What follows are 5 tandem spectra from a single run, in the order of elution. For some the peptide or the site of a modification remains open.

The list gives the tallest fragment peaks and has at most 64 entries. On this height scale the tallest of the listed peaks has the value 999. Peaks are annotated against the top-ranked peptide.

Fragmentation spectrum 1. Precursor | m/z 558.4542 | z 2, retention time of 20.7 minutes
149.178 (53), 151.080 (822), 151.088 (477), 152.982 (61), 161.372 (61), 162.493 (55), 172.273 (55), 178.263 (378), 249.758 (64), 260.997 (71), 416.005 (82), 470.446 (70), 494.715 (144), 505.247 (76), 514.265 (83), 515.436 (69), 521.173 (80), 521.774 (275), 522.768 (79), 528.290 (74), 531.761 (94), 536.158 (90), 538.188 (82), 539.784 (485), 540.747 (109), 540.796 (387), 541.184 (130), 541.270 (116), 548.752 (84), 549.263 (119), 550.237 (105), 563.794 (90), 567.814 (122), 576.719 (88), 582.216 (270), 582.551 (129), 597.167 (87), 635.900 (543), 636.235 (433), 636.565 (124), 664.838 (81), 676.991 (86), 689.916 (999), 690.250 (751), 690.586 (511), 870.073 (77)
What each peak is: none made
Interpretation: none found

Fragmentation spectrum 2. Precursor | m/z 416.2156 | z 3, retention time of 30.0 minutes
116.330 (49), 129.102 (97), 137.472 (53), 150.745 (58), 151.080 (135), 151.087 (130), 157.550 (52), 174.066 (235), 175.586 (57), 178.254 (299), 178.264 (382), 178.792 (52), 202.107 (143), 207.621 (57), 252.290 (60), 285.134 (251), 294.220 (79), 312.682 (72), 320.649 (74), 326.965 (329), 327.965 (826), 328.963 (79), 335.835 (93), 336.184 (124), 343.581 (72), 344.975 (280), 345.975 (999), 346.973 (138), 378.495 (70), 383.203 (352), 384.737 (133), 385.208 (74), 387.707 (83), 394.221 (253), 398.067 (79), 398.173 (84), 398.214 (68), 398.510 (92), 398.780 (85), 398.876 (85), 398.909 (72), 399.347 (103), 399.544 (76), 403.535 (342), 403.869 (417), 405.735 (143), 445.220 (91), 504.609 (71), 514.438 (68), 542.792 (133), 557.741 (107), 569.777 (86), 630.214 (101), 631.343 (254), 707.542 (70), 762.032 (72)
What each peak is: none made
Interpretation: no peptide assigned

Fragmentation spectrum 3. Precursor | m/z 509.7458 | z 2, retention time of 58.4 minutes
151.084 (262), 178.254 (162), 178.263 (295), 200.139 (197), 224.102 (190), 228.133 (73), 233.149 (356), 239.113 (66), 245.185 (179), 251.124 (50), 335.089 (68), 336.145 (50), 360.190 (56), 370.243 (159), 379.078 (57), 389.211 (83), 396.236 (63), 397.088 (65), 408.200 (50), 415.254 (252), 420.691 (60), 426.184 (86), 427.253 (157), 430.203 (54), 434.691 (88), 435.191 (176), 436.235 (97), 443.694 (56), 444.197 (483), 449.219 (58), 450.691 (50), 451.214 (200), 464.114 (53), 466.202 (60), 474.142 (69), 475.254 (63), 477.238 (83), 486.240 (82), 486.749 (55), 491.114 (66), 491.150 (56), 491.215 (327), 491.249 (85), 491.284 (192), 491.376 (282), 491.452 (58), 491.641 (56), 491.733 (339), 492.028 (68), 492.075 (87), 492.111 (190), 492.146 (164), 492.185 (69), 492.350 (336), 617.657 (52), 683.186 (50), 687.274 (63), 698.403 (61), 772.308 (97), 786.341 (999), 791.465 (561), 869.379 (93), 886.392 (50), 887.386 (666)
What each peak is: none made
Interpretation: unidentified

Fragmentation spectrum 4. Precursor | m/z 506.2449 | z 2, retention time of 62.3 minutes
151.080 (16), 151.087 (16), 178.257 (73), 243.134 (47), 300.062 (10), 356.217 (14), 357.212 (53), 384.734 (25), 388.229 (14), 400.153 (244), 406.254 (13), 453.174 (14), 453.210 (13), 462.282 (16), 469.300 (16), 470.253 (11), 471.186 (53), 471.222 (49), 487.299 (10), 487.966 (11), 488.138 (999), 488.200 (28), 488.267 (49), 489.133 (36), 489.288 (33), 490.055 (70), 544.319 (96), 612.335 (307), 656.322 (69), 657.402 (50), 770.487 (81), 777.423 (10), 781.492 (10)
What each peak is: none made
Interpretation: unidentified

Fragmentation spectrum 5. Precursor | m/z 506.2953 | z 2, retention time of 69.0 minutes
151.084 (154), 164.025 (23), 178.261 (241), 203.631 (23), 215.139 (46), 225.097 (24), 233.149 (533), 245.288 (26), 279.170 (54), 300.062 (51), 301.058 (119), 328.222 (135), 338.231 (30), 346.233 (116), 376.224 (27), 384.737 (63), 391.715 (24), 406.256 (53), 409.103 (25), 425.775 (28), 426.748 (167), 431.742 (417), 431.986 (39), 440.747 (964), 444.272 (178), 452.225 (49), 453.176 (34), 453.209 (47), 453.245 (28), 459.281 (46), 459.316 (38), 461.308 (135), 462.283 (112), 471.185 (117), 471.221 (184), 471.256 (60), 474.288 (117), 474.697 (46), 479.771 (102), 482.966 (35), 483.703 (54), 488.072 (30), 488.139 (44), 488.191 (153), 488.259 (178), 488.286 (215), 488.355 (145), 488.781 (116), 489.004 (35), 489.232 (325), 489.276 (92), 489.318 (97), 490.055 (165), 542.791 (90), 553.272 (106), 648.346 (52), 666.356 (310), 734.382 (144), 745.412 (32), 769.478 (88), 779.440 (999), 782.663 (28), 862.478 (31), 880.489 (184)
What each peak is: 233.15 (y2), 346.23 (y3), 459.32 (y4), 225.10 (b2), 452.23 (b4), 553.27 (b5), 666.36 (b6), 779.44 (b7), 880.49 (b8), 440.75 (b8++), 215.14 (y2-H2O), 328.22 (y3-H2O), 769.48 (y7-H2O), 648.35 (b6-H2O), 862.48 (b8-H2O), 431.74 (b8-H2O++)
Interpretation: SHNLTLLTL
Chance of being right: 0.95
Other candidates: -
Error: +0.0 ppm | Backbone bonds with an ion: 6 of 8 | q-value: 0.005 | Organism: Homo sapiens

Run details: This sample is of Homo sapiens origin. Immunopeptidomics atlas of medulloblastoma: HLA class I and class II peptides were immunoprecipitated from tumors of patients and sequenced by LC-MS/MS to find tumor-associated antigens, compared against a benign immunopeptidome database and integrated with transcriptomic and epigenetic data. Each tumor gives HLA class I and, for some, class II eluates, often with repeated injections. Recorded for this sample: material: brain tumor tissue; clinical group: medulloblastoma; extract: HLA class I immunoprecipitation (W6/32). The samples were not digested with a protease. The instrument was Orbitrap Fusion Lumos, and the fragmentation method was CID.